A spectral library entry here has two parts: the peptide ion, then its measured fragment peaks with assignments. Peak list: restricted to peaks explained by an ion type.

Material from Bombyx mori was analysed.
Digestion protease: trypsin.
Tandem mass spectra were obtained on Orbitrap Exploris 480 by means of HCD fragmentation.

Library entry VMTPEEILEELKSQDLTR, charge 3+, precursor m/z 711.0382
171.113 / 85 [internal TP-CO]
175.119 / 119 [y1]
181.098 / 55 [internal TP-H2O]
199.108 / 192 [internal TP]
203.122 / 1000 [a2]
215.139 / 44 [internal LT]
227.103 / 203 [internal PE]
231.117 / 564 [b2]
233.094 / 94 [internal MT]
243.134 / 69 [internal EI]
259.093 / 76 [internal EE]
276.168 / 35 [y2]
310.140 / 50 [internal TPE-H2O]
328.151 / 62 [internal TPE]
332.166 / 116 [b3]
356.146 / 367 [internal PEE]
372.176 / 88 [internal EEI]
389.252 / 192 [y3]
424.234 / 54 [y7^2+]
457.194 / 112 [internal TPEE]
469.230 / 201 [internal PEEI]
480.777 / 57 [y8^2+]
485.263 / 51 [internal EEIL]
504.279 / 76 [y4]
582.314 / 67 [internal PEEIL]
600.653 / 93 [y15^3+]
609.821 / 49 [y10^2+]
632.338 / 96 [y5]
666.364 / 135 [y11^2+]
719.370 / 555 [y6]
722.902 / 88 [y12^2+]
787.428 / 148 [y13^2+]
842.941 / 42 [y14-H2O^2+]
847.464 / 317 [y7]
851.952 / 139 [y14^2+]
891.476 / 43 [y15-H2O^2+]
900.476 / 394 [y15^2+]
942.489 / 41 [y16-NH3^2+]
950.999 / 170 [y16^2+]
960.549 / 206 [y8]
1089.594 / 241 [y9]
1200.620 / 35 [y10-H2O]
1218.636 / 314 [y10]
1331.721 / 332 [y11]
1444.801 / 81 [y12]
1573.851 / 44 [y13]
ID confidence: high

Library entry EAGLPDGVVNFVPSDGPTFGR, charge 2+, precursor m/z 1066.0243
175.119 / 64 [y1]
183.077 / 139 [b2-H2O]
201.088 / 32 [b2]
213.087 / 59 [internal PD]
232.141 / 49 [y2]
240.099 / 45 [b3-H2O]
258.109 / 237 [b3]
270.109 / 163 [internal PDG]
343.199 / 109 [a4]
353.182 / 33 [b4-H2O]
369.178 / 222 [internal PDGV]
371.194 / 47 [b4]
468.247 / 117 [b5]
565.260 / 57 [b6-H2O]
582.290 / 60 [internal PDGVVN]
622.286 / 29 [b7-H2O]
634.332 / 555 [y6]
721.353 / 35 [b8-H2O]
739.363 / 41 [b8]
749.366 / 31 [y7]
880.936 / 46 [y17^2+]
915.433 / 31 [y9-H2O]
916.426 / 54 [y9-NH3]
933.445 / 1000 [y9]
1032.514 / 234 [y10]
1179.585 / 136 [y11]
1293.626 / 289 [y12]
1392.696 / 287 [y13]
1548.782 / 89 [y15]
1663.812 / 30 [y16]
1760.876 / 271 [y17]
ID confidence: high

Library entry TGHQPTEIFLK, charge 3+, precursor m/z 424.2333
147.113 / 1000 [y1]
260.197 / 542 [y2]
278.126 / 114 [b3-H2O]
296.136 / 431 [b3]
302.645 / 136 [b6-H2O^2+]
323.147 / 264 [internal GHQ]
390.201 / 165 [internal EIF]
406.182 / 174 [b4-H2O]
407.266 / 536 [y3]
520.351 / 340 [y4]
631.383 / 111 [y5-H2O]
649.396 / 261 [y5]
750.439 / 155 [y6]
751.341 / 118 [b7]
847.487 / 99 [y7]
ID confidence: high

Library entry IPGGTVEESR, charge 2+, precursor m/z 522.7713
112.088 / 13 [immonium R-NH3]
127.087 / 65 [internal PG-CO]
155.082 / 170 [internal PG]
158.092 / 30 [y1-NH3]
159.078 / 13 [internal GT]
175.119 / 90 [y1]
183.149 / 97 [a2]
211.144 / 48 [b2]
212.103 / 90 [internal PGG]
245.127 / 17 [y2-NH3]
262.151 / 163 [y2]
313.151 / 67 [internal PGGT]
391.195 / 61 [y3]
412.217 / 19 [internal PGGTV]
457.223 / 128 [y9-H2O^2+]
466.228 / 839 [y9^2+]
520.237 / 142 [y4]
541.265 / 18 [internal PGGTVE]
619.305 / 155 [y5]
720.353 / 65 [y6]
759.367 / 16 [y7-H2O]
777.375 / 277 [y7]
816.386 / 57 [y8-H2O]
817.376 / 28 [y8-NH3]
834.396 / 1000 [y8]
931.449 / 320 [y9]
ID confidence: high

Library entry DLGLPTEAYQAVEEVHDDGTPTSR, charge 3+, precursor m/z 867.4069
201.124 / 427 [a2]
229.119 / 502 [b2]
286.140 / 1000 [b3]
328.152 / 113 [internal PTE]
460.254 / 111 [y4]
493.223 / 88 [y9^2+]
618.324 / 177 [y6]
733.354 / 129 [y7]
848.373 / 133 [y8]
902.408 / 86 [y16^2+]
983.446 / 106 [b18-NH3^2+]
985.433 / 381 [y9]
1084.511 / 115 [y10]
1092.501 / 816 [y20-H2O^2+]
1101.513 / 239 [y20^2+]
1213.549 / 95 [y11]
1342.590 / 214 [y12]
1441.659 / 140 [y13]
1512.704 / 180 [y14]
ID confidence: high

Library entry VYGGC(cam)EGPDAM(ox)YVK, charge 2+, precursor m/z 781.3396
235.144 / 1000 [a2]
246.182 / 71 [y2]
263.139 / 234 [b2]
275.080 / 105 [internal GGC(cam)]
278.114 / 90 [internal YGG]
320.161 / 91 [b3]
409.245 / 106 [y3]
563.321 / 94 [y5-CH4SO]
627.319 / 156 [y5]
775.397 / 95 [y7-CH4SO]
832.419 / 282 [y8-CH4SO]
839.396 / 228 [y7]
896.418 / 443 [y8]
961.464 / 84 [y9-CH4SO]
1007.446 / 81 [y9-H2O]
1025.467 / 164 [y9]
1178.520 / 70 [y11-CH4SO]
1185.505 / 67 [y10]
1235.537 / 313 [y12-CH4SO]
1242.507 / 63 [y11]
1299.534 / 331 [y12]
ID confidence: high